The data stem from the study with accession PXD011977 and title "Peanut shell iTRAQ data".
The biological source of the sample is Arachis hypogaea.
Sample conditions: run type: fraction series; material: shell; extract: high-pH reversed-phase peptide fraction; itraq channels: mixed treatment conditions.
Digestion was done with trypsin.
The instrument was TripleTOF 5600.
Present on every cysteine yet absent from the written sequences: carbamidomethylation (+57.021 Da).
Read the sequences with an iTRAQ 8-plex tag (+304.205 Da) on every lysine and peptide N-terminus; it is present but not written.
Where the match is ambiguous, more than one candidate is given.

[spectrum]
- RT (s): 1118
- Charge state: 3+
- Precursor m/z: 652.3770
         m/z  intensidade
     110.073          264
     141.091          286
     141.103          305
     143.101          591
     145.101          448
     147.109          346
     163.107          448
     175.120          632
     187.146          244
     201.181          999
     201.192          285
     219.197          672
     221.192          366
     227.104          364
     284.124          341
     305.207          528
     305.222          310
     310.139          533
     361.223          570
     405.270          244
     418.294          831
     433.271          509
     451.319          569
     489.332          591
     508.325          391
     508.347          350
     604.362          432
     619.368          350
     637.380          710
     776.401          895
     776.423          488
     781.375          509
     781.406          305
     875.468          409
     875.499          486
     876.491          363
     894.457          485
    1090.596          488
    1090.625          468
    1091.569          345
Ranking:
1. QKPVISFADSVR, 0.99
Intensity explained: 18%; Bond coverage: 6 of 11
Labelled peaks: y1 at 175.120; y3 at 361.223; a1 at 405.270; b1 at 433.271; y7 at 781.375; y8 at 894.457; y10 at 1090.596